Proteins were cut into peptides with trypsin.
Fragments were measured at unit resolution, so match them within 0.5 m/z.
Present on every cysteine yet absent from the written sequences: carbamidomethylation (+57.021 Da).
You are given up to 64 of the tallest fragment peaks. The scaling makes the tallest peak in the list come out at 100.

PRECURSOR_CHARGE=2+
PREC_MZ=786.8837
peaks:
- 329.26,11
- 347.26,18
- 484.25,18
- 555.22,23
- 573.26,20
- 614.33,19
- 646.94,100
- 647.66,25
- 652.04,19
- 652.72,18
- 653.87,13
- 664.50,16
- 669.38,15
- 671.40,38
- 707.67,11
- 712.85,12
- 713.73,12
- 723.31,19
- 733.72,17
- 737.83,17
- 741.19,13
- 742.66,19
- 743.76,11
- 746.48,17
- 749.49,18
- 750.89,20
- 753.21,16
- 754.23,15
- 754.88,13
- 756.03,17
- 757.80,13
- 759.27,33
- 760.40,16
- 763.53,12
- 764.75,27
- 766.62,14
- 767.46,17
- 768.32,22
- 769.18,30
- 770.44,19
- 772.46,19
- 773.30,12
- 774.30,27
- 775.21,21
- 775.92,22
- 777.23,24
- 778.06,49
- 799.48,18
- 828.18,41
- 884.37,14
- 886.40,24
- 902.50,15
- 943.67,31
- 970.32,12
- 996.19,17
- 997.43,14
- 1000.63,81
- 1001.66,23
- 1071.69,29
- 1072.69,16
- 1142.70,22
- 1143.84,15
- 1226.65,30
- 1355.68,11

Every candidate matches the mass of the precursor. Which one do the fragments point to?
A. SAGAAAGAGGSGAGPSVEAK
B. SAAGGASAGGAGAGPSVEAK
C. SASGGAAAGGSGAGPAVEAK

Choice C, SASGGAAAGGSGAGPAVEAK. b and y ion matches: 11 for A, 10 for B and 17 for C.

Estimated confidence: 99%
Fragment ions:
- y3-18, 329.26
- y3, 347.26
- b7-18, 484.25
- b8-18, 555.22
- b8, 573.26
- y6, 614.33
- y17^2, 664.50
- b10-18, 669.38
- y7, 671.40
- b11, 774.30
- precursor-18^2, 778.06
- y9, 799.48
- b13-18, 884.37
- y10, 886.40
- b13, 902.50
- y11, 943.67
- y12, 1000.63
- y12 isotope, 1001.66
- y13, 1071.69
- y13 isotope, 1072.69
- y14, 1142.70
- y14 isotope, 1143.84
- b17, 1226.65
- b18, 1355.68